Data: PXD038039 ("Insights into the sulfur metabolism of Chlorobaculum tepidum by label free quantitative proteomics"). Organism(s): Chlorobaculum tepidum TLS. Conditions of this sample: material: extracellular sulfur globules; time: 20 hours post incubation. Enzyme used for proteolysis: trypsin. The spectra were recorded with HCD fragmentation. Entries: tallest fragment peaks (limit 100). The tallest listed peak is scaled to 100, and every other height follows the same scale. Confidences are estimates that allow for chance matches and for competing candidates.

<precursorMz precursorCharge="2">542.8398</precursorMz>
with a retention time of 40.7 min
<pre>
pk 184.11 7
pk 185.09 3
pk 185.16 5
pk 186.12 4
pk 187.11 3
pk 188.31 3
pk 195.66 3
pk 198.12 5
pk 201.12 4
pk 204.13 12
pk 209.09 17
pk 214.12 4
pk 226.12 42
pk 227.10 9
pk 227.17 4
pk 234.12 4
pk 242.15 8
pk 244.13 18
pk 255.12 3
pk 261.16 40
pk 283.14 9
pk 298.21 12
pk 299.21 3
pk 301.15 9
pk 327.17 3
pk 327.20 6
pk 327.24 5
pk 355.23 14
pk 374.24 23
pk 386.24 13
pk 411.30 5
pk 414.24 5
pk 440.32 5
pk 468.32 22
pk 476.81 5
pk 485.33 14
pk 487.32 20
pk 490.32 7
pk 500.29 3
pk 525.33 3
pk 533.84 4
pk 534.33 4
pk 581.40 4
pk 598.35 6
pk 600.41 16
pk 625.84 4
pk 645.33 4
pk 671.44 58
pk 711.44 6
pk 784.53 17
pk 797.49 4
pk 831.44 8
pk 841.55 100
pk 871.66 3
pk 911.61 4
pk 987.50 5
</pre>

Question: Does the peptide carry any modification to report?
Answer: Modifications to report: none.

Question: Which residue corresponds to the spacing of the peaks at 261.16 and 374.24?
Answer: With a residue mass of 113.08, leucine or isoleucine (L/I) matches the gap of 113.08.

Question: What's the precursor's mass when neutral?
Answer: 1083.665 Da, which is the difference m/z − 1.00728 multiplied by 2.

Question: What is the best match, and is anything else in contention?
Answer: DKGIALLIGGK
How sure: almost certain

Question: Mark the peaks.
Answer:
y2 204.13
y3 261.16
y4 374.24
y5 487.32
y6 600.41
y7 671.44
y8 784.53
y9 841.55
y10²⁺ 485.33
b2 244.13
b3 301.15
b4 414.24
b6 598.35
b7 711.44
y2-H2O 186.12
y2-NH3 187.11
y10-NH3²⁺ 476.81
b2-H2O 226.12
b2-NH3 227.10
b3-H2O 283.14
a4 386.24
prec-H2O²⁺ 533.84
prec-NH3²⁺ 534.33
internal LL 227.17
internal GIA 242.15
internal IAL 298.21
internal KGI 299.21
internal GIAL 355.23
internal IALL 411.30

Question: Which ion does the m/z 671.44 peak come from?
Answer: Identity of m/z 671.44: y7 - the last 7 residues (ALLIGGK), charge 1+.

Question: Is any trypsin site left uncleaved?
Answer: 1, after K2.

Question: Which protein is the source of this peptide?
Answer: Sulfite reductase, dissimilatory-type, alpha subunit (dsrA-1, Q8K5E9), residues 319 to 329.